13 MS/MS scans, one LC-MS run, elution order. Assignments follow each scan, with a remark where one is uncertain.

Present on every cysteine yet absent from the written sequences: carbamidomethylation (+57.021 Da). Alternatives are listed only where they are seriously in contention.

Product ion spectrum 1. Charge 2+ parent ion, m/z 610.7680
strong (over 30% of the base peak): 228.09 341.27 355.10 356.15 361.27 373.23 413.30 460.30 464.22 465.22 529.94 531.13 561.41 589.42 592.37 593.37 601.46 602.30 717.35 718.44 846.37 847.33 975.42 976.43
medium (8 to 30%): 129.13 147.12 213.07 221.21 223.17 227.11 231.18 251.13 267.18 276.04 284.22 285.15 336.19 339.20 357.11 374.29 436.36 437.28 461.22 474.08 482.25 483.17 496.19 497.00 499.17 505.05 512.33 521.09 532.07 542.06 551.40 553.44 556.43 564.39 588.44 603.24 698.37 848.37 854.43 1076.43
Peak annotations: y1-H2O+ (129.13), y1+ (147.12), b3-H2O+ (228.09), y2+ (276.04), y3+ (373.23), y3+ isotope (374.29), y4+ (460.30), y4+ isotope (461.22), prec-H2O++ (601.46), y6+ (602.30), y6+ isotope (603.24), y7+ (717.35), y7+ isotope (718.44), y8+ (846.37), y8+ isotope (847.33), y9+ (975.42), y9+ isotope (976.43), y10+ (1076.43)
Peptide call: GSTEQ(deam)DAASPEK
Estimated confidence: 99%
Could also be: n/a
Formula: C48H77N13O24 | Calculated mass: 1219.5204 Da | Backbone bonds with an ion: 9 of 11 | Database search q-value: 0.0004

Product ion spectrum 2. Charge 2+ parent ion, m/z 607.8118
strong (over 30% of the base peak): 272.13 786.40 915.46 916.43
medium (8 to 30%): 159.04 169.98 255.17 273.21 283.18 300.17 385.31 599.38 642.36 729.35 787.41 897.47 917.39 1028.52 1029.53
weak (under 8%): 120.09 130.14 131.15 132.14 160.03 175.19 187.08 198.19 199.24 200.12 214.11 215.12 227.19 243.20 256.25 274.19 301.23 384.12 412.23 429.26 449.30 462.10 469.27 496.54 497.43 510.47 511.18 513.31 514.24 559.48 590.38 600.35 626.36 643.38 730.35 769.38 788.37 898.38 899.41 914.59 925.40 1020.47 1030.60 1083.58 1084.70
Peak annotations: y1+ (175.19), y2-NH3+ (255.17), y2+ or a2+ (272.13), b2+ (300.17), y3+ (385.31), b3-NH3+ (412.23), b3+ (429.26), b4-NH3+ (469.27), y4+ (514.24), y5+ (642.36), y5+ isotope (643.38), y6+ (729.35), y6+ isotope (730.35), y7-NH3+ (769.38), y7+ (786.40), y7+ isotope (787.41), y8-H2O+ (897.47), y8+ (915.46), y8+ isotope (916.43), b8-H2O+ (925.40), y9+ (1028.52), y9+ isotope (1029.53)
Peptide call: WLQ(deam)GSQELPR
Estimated confidence: 90%
Could also be: n/a
Formula: C54H83N15O17 | Calculated mass: 1213.6091 Da | Backbone bonds with an ion: 8 of 9

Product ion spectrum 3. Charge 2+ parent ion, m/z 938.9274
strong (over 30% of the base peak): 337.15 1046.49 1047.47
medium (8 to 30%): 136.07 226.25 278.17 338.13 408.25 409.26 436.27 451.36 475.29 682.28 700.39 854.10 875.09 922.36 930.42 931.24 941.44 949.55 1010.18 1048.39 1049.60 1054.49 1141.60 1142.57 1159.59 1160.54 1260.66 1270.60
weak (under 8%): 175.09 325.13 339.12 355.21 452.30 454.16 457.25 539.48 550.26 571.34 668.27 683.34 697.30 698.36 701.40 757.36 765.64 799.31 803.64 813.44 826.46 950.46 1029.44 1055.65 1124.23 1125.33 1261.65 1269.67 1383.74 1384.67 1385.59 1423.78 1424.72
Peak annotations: y1+ (175.09), b2+ (278.17), a3+ (337.15), y3+ (451.36), b4-H2O+ (475.29), y4+ (550.26), y5+ (697.30), y6+ (826.46), y7+ (941.44), y9+ (1142.57), y10+ (1270.60), y11+ (1384.67), y11+ isotope (1385.59)
Peptide call: YNSQNQSNN(deam)Q(deam)FVLYR
Estimated confidence: 70%
Could also be: YNSQNQ(deam)SNNQ(deam)FVLYR (prob. 10%); YNSQN(deam)QSNNQ(deam)FVLYR (prob. 5%)

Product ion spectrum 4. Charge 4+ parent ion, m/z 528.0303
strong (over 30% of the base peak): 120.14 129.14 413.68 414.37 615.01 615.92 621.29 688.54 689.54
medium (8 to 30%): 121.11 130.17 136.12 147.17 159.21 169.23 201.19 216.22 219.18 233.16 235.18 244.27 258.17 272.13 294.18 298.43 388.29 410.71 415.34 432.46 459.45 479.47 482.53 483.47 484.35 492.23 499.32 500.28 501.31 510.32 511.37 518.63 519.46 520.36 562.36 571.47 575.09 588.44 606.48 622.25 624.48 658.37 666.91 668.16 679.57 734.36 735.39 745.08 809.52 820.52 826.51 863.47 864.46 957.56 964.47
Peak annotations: Imm-F (120.14), y1-H2O+ (129.14), y1+ (147.17), b2+ (216.22), y2+ (294.18), y8++ (479.47), b4+ (492.23), y10++ (571.47), y11++ (615.01), b5+ (621.29), b5+ isotope (622.25), y12++ (688.54), b6+ (734.36), b6+ isotope (735.39), y13++ (745.08), y14++ (809.52), y7+ (820.52), b7-H2O+ (863.47), b7-H2O+ isotope (864.46), y8+ (957.56)
Peptide call: SKEFQ(deam)LFSSPHGKDLLFK
Estimated confidence: 98%
Could also be: n/a
Formula: C99H149N23O28 | Calculated mass: 2108.0942 Da | Backbone bonds with an ion: 10 of 17 | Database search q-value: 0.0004

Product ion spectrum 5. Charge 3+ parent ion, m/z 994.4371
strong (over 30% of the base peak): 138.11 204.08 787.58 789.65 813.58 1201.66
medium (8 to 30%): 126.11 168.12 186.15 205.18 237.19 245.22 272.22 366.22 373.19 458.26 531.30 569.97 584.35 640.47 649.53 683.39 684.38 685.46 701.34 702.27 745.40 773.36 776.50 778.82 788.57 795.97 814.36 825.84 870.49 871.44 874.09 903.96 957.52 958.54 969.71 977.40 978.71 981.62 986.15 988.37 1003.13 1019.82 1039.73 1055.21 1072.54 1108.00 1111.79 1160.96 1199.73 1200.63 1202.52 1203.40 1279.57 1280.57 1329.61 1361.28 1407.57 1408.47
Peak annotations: y3++ (186.15), y2+ (272.22), y4+ (531.30), y6-H2O+ (683.39), y6-NH3+ (684.38), y6+ (701.34), y13++ (787.58), y8+ (957.52), a10+ (977.40), y9+ (1072.54), y10+ (1201.66), y10+ isotope (1202.52), y11+ (1329.61), b13+ (1407.57), b13+ isotope (1408.47)
Peptide call: CPPGAHACGPCLQ(deam)PFQEDQQGLCVPR as its M+1 isotope
Estimated confidence: 60%
Could also be: n/a

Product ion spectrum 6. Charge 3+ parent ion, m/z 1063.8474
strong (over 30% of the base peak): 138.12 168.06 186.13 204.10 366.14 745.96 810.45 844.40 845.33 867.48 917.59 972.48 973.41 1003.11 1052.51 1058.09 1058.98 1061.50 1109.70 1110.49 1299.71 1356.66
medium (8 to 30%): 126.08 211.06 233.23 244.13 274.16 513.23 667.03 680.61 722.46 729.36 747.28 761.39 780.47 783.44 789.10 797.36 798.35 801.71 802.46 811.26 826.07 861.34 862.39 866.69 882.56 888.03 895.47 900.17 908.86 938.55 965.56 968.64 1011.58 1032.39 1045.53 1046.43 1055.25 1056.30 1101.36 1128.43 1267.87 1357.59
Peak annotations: y6+ (722.46), b6+ (729.36), b13++ (745.96), b21+++ (780.47), b14++ (810.45), b7+ (844.40), b7+ isotope (845.33), b23+++ (861.34), b16++ (917.59), y8+ (965.56), b8+ (972.48), b8+ isotope (973.41), b18++ (1003.11), prec-H2O+++ (1058.09), y19++ (1061.50), y20++ (1109.70), y9+ (1128.43), y11+ (1299.71), y12+ (1356.66), y12+ isotope (1357.59)
Peptide call: RPSCDIDKPPPNIELTGNGYNELTGQ(deam)FR
Estimated confidence: 75%
Could also be: n/a

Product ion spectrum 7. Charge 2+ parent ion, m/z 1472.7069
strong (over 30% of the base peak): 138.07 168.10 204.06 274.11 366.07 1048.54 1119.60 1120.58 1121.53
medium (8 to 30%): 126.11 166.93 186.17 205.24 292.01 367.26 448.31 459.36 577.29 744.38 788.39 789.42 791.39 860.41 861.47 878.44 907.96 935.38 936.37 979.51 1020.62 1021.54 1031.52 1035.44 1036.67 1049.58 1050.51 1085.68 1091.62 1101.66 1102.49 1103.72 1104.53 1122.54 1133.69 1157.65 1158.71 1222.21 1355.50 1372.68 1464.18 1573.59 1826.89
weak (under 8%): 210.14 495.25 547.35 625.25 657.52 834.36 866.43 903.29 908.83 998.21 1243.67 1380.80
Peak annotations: y4+ (448.31), y5+ (577.29), b7+ (788.39), y7+ (834.36), b8+ (935.38), a9+ (1020.62), b9-NH3+ (1031.52), y9+ (1035.44), b9+ (1048.54), b9+ isotope (1049.58), a10+ (1091.62), b10-H2O+ (1101.66), b10-NH3+ (1102.49), b10+ (1119.60), b10+ isotope (1120.58), b13+ (1372.68), y12-H2O+ (1380.80)
Peptide call: KLSENTDFLAPGVSSFTDSNQ(deam)QESITK
Estimated confidence: 60%
Could also be: KLSENTDFLAPGVSSFTDSNQQ(deam)ESITK (prob. 25%)

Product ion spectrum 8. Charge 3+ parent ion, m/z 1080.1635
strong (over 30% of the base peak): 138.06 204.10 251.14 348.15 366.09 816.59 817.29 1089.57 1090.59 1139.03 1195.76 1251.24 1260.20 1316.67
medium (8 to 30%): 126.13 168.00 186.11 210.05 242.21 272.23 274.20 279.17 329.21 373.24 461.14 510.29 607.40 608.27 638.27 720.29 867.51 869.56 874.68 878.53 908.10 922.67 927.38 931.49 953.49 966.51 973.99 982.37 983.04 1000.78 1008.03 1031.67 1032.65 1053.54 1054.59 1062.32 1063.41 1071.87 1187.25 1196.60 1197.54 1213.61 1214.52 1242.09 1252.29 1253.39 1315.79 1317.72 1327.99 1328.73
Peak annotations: a2+ (251.14), y2+ (272.23), b2+ (279.17), b3-H2O+ (348.15), b3+ (366.09), y3+ (373.24), b4-H2O+ (461.14), y4+ (510.29), b5+ (607.40), y5+ (638.27), b6+ (720.29), y14++ (816.59), y15++ (874.68), b17-H2O++ (953.49), y17++ (982.37), y19++ (1089.57), y20++ (1139.03), y21++ (1195.76), y22++ (1260.20), y11+ (1315.79), y23++ (1316.67)
Peptide call: DYSLQIQNVDVTDDGPYTCSVQ(deam)TQHTPR
Estimated confidence: 15%
Could also be: DYSLQIQNVDVTDDGPYTCSVQTQHTPR as its M+1 isotope (prob. 15%)

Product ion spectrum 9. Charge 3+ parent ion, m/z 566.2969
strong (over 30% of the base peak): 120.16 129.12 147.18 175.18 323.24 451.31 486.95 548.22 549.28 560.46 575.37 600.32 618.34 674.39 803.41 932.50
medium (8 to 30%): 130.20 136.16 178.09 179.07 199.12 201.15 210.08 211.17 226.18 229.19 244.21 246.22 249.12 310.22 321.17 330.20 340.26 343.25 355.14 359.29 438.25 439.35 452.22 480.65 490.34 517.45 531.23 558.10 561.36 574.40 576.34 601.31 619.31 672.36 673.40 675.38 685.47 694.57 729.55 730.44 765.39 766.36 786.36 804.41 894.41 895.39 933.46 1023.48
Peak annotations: Imm-F (120.16), y1-H2O+ (129.12), y1+ (147.18), y2-NH3+ (229.19), y2+ (246.22), y3+ (359.29), prec-H2O+++ (560.46), y5+ (575.37), y5+ isotope (576.34), b6-H2O+ (600.32), b6+ (618.34), y6+ (674.39), y6+ isotope (675.38), b7+ (765.39), y7+ (803.41), y7+ isotope (804.41), b8+ (894.41), y8+ (932.50), y8+ isotope (933.46), b9+ (1023.48)
Peptide call: KFPSGTFEQ(deam)VSQ(deam)LVK
Estimated confidence: 98%
Could also be: n/a
Formula: C78H121N17O25 | Calculated mass: 1695.8720 Da | Backbone bonds with an ion: 8 of 14 | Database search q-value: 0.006

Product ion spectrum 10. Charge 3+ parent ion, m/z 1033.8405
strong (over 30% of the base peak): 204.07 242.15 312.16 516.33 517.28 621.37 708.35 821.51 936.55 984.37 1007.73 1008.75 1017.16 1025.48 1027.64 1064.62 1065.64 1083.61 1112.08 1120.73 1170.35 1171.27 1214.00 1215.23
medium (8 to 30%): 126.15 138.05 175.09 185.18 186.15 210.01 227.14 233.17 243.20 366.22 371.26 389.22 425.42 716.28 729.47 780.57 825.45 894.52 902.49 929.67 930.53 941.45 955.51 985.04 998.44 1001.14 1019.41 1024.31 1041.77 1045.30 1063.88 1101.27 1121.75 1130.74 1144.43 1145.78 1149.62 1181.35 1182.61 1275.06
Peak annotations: y1+ (175.09), b3++ (186.15), b2+ (242.15), y2+ (312.16), b3+ (371.26), y5+ (621.37), y6+ (708.35), y7+ (821.51), y8+ (936.55), y17-H2O++ or b8-NH3+ (955.51), y18++ (1007.73), y19++ (1064.62), y21++ (1214.00)
Peptide call: LQETSNWLLSQQQ(deam)ADGSFQ(deam)DLSPVIHR
Estimated confidence: 20%
Could also be: LQETSNWLLSQQ(deam)QADGSFQ(deam)DLSPVIHR (prob. 20%); LQETSNWLLSQ(deam)QQADGSFQ(deam)DLSPVIHR (prob. 15%); LQETSN(deam)WLLSQQ(deam)QADGSFQDLSPVIHR (prob. 5%)

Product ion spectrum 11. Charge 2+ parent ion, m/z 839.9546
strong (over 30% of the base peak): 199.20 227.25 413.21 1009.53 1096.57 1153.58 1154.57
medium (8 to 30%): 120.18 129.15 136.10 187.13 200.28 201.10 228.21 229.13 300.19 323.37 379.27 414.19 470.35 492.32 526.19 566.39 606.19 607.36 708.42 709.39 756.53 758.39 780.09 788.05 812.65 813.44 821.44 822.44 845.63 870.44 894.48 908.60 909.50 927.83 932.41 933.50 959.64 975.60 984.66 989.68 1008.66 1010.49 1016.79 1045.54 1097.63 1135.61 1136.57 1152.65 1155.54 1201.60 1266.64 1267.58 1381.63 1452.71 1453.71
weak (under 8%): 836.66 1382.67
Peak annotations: Imm-F (120.18), a2+ (199.20), b2+ (227.25), y3+ (379.27), b4+ (413.21), b4+ isotope (414.19), y4+ (492.32), b5+ (526.19), y5+ (607.36), y6+ (708.42), y7+ (821.44), y7+ isotope (822.44), y8+ (908.60), y8+ isotope (909.50), y9+ (1009.53), y9+ isotope (1010.49), y10+ (1096.57), y10+ isotope (1097.63), y11-H2O+ (1135.61), y11+ (1153.58), y11+ isotope (1154.57), y12+ (1266.64), y12+ isotope (1267.58), y13+ (1381.63), y13+ isotope (1382.67), y14+ (1452.71), y14+ isotope (1453.71)
Peptide call: LIADLGSTSITN(deam)LGFR
Estimated confidence: 98%
Could also be: n/a
Formula: C74H123N19O25 | Calculated mass: 1677.8938 Da | Backbone bonds with an ion: 12 of 15 | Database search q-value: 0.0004

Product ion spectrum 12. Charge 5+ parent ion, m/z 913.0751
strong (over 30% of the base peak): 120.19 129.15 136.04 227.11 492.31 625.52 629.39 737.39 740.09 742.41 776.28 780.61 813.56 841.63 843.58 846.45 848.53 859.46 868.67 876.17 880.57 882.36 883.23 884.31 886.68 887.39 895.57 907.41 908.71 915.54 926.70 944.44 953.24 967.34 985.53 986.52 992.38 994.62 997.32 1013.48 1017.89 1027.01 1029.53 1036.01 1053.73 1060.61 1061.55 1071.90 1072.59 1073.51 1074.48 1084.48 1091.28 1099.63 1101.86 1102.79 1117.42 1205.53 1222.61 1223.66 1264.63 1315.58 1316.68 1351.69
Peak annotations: Imm-F (120.19), Imm-Y (136.04), b2+ (227.11), y4+ (492.31), y5+ (629.39), y6+ (742.41), y7+ (813.56), y9+ (985.53), y10+ (1072.59), y12+ (1315.58)
Peptide call: EPTESTQQLNKPEVLEVTLN(deam)RPFLFAVYDQSATALHFLGR as its M+1 isotope
Estimated confidence: 60%
Could also be: EPTESTQ(deam)QLNKPEVLEVTLNRPFLFAVYDQSATALHFLGR as its M+1 isotope (prob. 20%)

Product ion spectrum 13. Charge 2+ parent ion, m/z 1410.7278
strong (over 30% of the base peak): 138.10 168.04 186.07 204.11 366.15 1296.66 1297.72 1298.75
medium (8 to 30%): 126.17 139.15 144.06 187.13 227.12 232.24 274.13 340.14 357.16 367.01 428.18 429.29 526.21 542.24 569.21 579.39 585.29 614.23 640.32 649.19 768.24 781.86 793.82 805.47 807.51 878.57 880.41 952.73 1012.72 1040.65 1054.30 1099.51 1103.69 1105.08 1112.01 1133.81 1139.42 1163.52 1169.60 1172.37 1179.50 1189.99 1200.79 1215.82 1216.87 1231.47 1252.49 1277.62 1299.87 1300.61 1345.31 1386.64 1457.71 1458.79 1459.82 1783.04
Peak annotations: none made
Peptide call: no confident match

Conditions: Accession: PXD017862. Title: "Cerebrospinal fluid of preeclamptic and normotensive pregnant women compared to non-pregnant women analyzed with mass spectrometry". Derived from Homo sapiens. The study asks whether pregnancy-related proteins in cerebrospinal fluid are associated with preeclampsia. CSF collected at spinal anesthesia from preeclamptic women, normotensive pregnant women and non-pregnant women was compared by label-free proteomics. Sample conditions: material: cerebrospinal fluid. Digestion enzyme: trypsin. Acquisition: HCD on Orbitrap Fusion Lumos. Fragment masses are of low resolution, good to about 0.5 m/z.